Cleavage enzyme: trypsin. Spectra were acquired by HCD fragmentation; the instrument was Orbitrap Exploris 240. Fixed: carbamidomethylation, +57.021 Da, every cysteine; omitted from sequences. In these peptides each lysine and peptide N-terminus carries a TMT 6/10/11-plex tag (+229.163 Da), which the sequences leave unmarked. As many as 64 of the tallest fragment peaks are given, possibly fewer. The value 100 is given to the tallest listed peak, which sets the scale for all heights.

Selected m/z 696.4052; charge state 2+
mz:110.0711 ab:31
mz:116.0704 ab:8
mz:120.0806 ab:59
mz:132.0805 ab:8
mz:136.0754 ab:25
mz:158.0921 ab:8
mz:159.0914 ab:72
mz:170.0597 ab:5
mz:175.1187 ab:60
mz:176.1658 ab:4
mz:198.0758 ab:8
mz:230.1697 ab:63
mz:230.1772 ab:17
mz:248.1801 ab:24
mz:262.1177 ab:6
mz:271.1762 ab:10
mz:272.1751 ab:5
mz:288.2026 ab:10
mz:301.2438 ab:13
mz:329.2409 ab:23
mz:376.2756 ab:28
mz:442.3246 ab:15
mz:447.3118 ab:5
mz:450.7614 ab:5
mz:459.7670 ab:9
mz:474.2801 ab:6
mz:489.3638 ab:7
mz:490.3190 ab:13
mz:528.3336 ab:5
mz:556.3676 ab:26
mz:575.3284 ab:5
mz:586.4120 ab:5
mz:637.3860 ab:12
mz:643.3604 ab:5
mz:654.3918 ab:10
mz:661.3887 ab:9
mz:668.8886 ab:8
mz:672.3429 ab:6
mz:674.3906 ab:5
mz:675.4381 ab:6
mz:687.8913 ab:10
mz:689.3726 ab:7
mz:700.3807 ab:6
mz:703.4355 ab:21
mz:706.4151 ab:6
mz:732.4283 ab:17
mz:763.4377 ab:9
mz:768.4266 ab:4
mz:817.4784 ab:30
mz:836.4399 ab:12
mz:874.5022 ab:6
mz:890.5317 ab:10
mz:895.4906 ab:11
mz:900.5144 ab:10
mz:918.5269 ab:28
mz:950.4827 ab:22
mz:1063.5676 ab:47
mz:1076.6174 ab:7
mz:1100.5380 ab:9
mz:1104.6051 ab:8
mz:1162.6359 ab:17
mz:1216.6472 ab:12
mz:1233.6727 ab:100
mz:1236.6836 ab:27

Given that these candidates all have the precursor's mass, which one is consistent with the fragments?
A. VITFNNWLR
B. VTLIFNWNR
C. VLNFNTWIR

The answer is C.

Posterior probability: 99%
Assignments: 120.0806: imm. F, 158.0921: y1-NH3, 159.0914: imm. W, 175.1187: y1, 230.1697: tag ion, 262.1177: NF internal, 271.1762: y2-NH3, 288.2026: y2, 301.2438: a1, 329.2409: b1, 442.3246: b2, 474.2801: y3, 556.3676: b3, 575.3284: y4, 672.3429: y5-NH3, 675.4381: a4, 687.8913: precursor-NH3²⁺, 689.3726: y5, 703.4355: b4, 817.4784: b5, 836.4399: y6, 890.5317: a6, 900.5144: b6-H2O, 918.5269: b6, 950.4827: y7, 1063.5676: y8, 1104.6051: b7